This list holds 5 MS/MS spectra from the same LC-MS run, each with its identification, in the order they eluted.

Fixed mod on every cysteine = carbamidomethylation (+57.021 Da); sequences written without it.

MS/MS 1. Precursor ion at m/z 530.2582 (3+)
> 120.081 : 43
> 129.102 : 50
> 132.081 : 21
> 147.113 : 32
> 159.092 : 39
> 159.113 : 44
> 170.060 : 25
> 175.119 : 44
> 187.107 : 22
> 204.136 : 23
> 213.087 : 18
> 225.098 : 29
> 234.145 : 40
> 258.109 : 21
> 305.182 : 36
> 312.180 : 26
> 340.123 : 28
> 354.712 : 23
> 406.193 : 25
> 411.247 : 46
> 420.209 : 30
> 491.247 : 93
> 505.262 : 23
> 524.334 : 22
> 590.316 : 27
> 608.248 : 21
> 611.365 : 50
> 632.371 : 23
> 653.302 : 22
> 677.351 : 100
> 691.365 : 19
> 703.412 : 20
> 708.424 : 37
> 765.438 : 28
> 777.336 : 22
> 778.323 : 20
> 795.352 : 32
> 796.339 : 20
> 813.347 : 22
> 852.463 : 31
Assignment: WVSHDSTVSVADASK (99%)
Mods: none; Cleavages seen: 8 of 14
Matched peaks: 129.102 -> y1-H2O, 147.113 -> y1, 159.092 -> immonium W, 234.145 -> y2, 258.109 -> ADA internal, 305.182 -> y3, 340.123 -> SHD internal, 420.209 -> y4, 491.247 -> y5, 590.316 -> y6, 677.351 -> y7, 813.347 -> b7

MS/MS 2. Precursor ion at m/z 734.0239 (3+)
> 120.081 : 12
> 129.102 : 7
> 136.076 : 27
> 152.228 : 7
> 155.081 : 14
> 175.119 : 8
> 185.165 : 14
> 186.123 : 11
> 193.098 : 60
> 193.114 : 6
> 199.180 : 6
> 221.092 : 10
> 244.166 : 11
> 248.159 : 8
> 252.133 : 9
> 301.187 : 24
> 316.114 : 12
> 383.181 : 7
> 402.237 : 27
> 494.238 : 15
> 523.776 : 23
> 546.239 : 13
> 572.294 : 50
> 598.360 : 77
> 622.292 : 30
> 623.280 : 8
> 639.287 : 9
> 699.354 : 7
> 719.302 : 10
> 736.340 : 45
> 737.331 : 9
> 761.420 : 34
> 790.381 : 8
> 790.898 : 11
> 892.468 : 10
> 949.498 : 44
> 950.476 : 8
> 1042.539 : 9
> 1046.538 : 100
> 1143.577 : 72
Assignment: GYTPPGAGNQNPPGMYPVTGPK (90%)
Mods: none; Cleavages seen: 10 of 21
Matched peaks: 129.102 -> y1-H2O, 136.076 -> immonium Y, 155.081 -> PG internal, 193.098 -> a2, 221.092 -> b2, 244.166 -> y2, 252.133 -> PPG internal, 301.187 -> y3, 402.237 -> y4, 494.238 -> PPGAGN internal, 523.776 -> y10 2+, 546.239 -> PPGMY internal, 572.294 -> y11 2+, 598.360 -> y6, 761.420 -> y7, 892.468 -> y8, 949.498 -> y9, 1046.538 -> y10, 1143.577 -> y11

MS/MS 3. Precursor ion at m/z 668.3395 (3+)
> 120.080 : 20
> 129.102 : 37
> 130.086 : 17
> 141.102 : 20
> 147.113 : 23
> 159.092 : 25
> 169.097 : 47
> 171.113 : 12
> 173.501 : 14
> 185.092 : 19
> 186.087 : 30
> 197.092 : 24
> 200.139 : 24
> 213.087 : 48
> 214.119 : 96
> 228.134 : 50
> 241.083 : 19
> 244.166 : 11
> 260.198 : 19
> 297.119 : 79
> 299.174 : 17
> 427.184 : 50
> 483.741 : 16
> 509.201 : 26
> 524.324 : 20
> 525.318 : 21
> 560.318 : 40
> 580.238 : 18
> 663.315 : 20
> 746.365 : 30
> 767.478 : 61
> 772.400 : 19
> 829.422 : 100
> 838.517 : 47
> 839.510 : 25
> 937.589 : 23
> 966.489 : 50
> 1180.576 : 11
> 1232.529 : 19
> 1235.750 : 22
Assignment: VNLNAPDVDVHGPDWNLK (99%)
Mods: none; Cleavages seen: 9 of 17
Matched peaks: 129.102 -> y1-H2O, 130.086 -> y1-NH3, 147.113 -> y1, 159.092 -> immonium W, 197.092 -> b2-NH3, 214.119 -> b2, 260.198 -> y2, 299.174 -> LNA internal, 427.184 -> PDVD internal, 483.741 -> y8 2+, 560.318 -> y4, 746.365 -> y13 2+, 772.400 -> y6, 829.422 -> y7, 966.489 -> y8, 1180.576 -> y10

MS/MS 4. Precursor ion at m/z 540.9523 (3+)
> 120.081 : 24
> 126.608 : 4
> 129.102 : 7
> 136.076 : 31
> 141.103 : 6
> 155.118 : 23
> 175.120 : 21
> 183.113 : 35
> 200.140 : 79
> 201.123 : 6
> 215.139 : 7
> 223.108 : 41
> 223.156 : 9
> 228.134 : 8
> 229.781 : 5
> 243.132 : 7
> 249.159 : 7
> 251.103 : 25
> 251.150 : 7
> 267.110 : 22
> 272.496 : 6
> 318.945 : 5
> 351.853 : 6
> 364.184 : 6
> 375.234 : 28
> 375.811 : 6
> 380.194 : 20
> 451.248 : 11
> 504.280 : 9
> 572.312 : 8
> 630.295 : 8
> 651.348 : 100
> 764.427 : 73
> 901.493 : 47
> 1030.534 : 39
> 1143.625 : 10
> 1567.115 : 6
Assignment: NLSYIEHIFEISR (99%)
Mods: none; Cleavages seen: 9 of 12
Matched peaks: 120.081 -> immonium F, 136.076 -> immonium Y, 175.120 -> y1, 183.113 -> LS-H2O internal, 200.140 -> a2, 201.123 -> LS internal, 215.139 -> IE-CO internal, 223.108 -> SY-CO internal, 223.156 -> HI-CO internal, 228.134 -> b2, 243.132 -> IE internal, 251.103 -> SY internal, 251.150 -> HI internal, 267.110 -> EH internal, 375.234 -> y3, 380.194 -> IEH internal, 451.248 -> y7 2+, 504.280 -> y4, 572.312 -> y9 2+, 651.348 -> y5, 764.427 -> y6, 901.493 -> y7, 1030.534 -> y8, 1143.625 -> y9

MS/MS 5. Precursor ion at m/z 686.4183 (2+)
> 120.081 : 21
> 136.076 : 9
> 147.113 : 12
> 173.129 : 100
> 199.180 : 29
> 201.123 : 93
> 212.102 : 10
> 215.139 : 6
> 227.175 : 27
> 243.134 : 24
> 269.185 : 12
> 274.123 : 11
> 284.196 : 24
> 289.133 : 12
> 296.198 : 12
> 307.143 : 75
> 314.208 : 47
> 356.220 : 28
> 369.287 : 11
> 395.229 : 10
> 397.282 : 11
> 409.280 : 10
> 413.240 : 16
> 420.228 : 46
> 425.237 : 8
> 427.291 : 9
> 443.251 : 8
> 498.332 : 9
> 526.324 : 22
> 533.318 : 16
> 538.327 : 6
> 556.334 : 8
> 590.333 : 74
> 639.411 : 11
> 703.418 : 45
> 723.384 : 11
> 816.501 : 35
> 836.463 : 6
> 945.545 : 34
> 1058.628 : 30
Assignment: SLLLEILGLLCK (99%)
Mods: only the fixed ones; Cleavages seen: 9 of 11
Matched peaks: 147.113 -> y1, 173.129 -> a2, 199.180 -> LL-CO internal, 201.123 -> b2, 215.139 -> LE-CO internal, 227.175 -> LL internal, 243.134 -> LE internal, 274.123 -> LC internal, 284.196 -> ILG internal, 289.133 -> y2-H2O, 296.198 -> b3-H2O, 307.143 -> y2, 314.208 -> b3, 356.220 -> LLE internal, 397.282 -> ILGL internal, 409.280 -> b4-H2O, 413.240 -> EILG internal, 420.228 -> y3, 427.291 -> b4, 538.327 -> b5-H2O, 556.334 -> b5, 590.333 -> y5, 703.418 -> y6, 816.501 -> y7, 945.545 -> y8, 1058.628 -> y9

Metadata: Taxonomy: Homo sapiens. Sample conditions: strain: HCA2-hTert; material: primary fibroblasts; genotype: ATG5 knockout; treatment: heavy SILAC labeling (13C6 Arg, 13C6 Lys); time: 0 days of labeling; medium: SILAC MEM with 15% dialyzed FBS; setting: confluent quiescent culture. Fragmentation by HCD.